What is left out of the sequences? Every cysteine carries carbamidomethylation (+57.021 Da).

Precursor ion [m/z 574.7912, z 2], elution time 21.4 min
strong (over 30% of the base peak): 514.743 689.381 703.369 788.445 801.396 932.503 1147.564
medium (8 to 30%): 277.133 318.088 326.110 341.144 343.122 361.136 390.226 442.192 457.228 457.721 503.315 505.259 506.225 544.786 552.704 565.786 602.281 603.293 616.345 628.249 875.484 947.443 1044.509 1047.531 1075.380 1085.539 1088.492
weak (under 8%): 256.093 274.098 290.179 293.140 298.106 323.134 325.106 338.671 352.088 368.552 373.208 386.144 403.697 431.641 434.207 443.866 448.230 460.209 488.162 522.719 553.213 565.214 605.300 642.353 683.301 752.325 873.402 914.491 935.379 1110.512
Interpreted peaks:
y(5) 503.315
y(7) +DA 689.381
y(8) +V 788.445
y(9) +S 875.484
y(10) +G 932.503
y(11) +D 1047.531
b(4) 361.136
b(5) +V 460.209
y(4)-17 373.208
y(10)-18 914.491
b(3)-18 256.093
b(4)-18 343.122
b(5)-18 442.192
b(7)-18 628.249
parent-18^2 565.786
Possible peptides:
1) TDGSVDAITAAK (0.99)
Modified residues: none | Formula: C47H81N13O20 | Calculated monoisotopic mass: 1147.5721 Da | Precursor error: -3.7 ppm | Share of listed intensity explained: 39% | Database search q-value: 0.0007 | From protein: Elongation factor Ts (tsf, B8GWS2) | Protein positions: 107-118

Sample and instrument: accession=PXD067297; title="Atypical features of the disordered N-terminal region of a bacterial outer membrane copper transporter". Biological source: Caulobacter vibrioides NA1000. Sample conditions: strain: NA1000; medium: PYE. Enzymatic digestion was performed using trypsin. The measurements were made on timsTOF Pro.